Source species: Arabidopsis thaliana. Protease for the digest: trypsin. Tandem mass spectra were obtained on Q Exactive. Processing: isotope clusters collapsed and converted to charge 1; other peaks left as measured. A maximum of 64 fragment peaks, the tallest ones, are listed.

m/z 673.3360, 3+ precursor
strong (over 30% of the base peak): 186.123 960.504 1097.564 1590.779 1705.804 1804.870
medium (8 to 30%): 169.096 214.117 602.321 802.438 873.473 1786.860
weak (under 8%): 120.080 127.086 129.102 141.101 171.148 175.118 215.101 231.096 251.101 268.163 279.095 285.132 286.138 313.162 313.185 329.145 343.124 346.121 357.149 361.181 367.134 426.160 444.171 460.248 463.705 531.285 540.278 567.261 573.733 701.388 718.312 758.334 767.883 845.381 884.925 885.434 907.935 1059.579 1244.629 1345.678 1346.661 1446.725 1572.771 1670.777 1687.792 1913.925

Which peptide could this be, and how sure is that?
NVVDGSTTFHSATVAAVGER, 99%

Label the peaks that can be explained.
1804.870: y18+, 186.123: a2+, 1705.804: y17+, 1097.564: y11+, 960.504: y10+, 1590.779: y16+, 214.117: b2+, 873.473: y9+, 1786.860: y18-H2O+, 602.321: y6+, 802.438: y8+, 1446.725: y14+, 1244.629: y12+, 1687.792: y17-H2O+, 361.181: y3+, 313.185: b3+, 531.285: y5+, 1345.678: y13+, 1572.771: y16-H2O+, 175.118: y1+, 460.248: y4+, 701.388: y7+, 540.278: y11-H2O++, 120.080: imm(F), 215.101: VD internal, 286.138: VGE internal, 285.132: FH internal

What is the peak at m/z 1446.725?
Ion y14+ is the peak at m/z 1446.725: the last 14 residues (TTFHSATVAAVGER), charge 1+.

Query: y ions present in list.
y1, y3, y4, y5, y6, y7, y8, y9, y10, y11, y12, y13, y14, y16, y17 and y18.

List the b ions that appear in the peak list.
b2 and b3.